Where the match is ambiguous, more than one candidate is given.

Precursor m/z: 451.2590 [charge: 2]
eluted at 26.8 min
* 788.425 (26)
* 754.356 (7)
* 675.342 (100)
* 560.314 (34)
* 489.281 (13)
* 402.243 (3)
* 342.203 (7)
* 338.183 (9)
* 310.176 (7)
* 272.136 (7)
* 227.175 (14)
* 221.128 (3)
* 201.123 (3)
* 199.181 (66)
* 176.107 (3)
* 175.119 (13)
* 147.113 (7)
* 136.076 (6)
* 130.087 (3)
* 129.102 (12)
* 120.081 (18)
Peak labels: 175.119 [y1 +R], 402.243 [y3 +LN], 489.281 [y4 +S], 560.314 [y5 +A], 675.342 [y6 +D], 788.425 [y7 +L], 227.175 [b2 +IL], 342.203 [b3 +D], 272.136 [y2-NH3], 199.181 [a2], 201.123 [internal SL]
Best candidate: ILDASLNR
How sure: 0.99
Calculated mass: 900.5029 Da
Error: +0.6 ppm
Intensity explained: 79%
Measured neutral mass: 900.503 Da

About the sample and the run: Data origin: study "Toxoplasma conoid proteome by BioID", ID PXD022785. The sample material stems from Toxoplasma gondii RH. Proteolysis: trypsin. Note that the instrument was Q Exactive.